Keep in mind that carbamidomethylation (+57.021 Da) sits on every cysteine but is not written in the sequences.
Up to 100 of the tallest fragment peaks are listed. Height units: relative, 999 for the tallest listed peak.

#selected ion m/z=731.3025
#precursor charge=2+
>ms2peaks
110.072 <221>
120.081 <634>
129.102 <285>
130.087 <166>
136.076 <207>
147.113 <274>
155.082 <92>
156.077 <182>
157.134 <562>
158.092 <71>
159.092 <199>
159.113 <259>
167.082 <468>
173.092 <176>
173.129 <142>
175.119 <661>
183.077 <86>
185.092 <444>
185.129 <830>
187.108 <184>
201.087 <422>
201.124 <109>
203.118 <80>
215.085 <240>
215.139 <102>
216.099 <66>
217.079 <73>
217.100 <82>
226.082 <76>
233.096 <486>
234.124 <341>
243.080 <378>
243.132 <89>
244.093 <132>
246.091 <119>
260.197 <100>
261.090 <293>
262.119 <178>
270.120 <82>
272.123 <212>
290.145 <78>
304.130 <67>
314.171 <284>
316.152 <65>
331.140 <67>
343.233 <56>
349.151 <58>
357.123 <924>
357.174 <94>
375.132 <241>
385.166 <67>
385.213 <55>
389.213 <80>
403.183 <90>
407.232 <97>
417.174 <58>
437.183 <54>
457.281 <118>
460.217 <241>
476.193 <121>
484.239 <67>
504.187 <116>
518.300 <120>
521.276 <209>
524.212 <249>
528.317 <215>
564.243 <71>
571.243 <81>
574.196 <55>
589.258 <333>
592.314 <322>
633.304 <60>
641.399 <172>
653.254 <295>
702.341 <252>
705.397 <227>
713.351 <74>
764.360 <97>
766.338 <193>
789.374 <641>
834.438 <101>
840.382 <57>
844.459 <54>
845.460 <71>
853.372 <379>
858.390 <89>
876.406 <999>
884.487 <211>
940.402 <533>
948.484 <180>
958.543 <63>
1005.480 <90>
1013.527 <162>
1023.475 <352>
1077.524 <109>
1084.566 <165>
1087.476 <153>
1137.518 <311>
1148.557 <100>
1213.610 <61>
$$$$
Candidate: EMNFSSIESM[Oxidation]DR 99%
Cleavages seen: 10 of 11
Species: Spodoptera frugiperda
Explained peaks: 120.081 imm F | 158.092 y_1-17 | 175.119 y_1 | 233.096 a_2 | 243.080 b_2-18 | 261.090 b_2 | 290.145 y_2 | 331.140 int. NFS-18 | 349.151 int. NFS | 357.123 b_3-18 | 375.132 b_3 | 437.183 y_3 | 460.217 y_4-64 | 504.187 b_4-18 | 524.212 y_4 | 589.258 y_5-64 | 653.254 y_5 | 702.341 y_6-64 | 766.338 y_6 | 789.374 y_7-64 | 853.372 y_7 | 876.406 y_8-64 | 940.402 y_8 | 1023.475 y_9-64 | 1087.476 y_9 | 1137.518 y_10-64

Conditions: Organisms in this study: Spodoptera frugiperda and Trichoplusia ni. Experimental condition: strain: Sf21; material: cells; extract: tryptic peptides, high pH reversed-phase prefractionated; method: MaxQuant Andromeda peak list, HCD FTMS. The protease here was trypsin. Peaks come from MaxQuant's processed lists, in which most multiply charged fragments are given as 1+.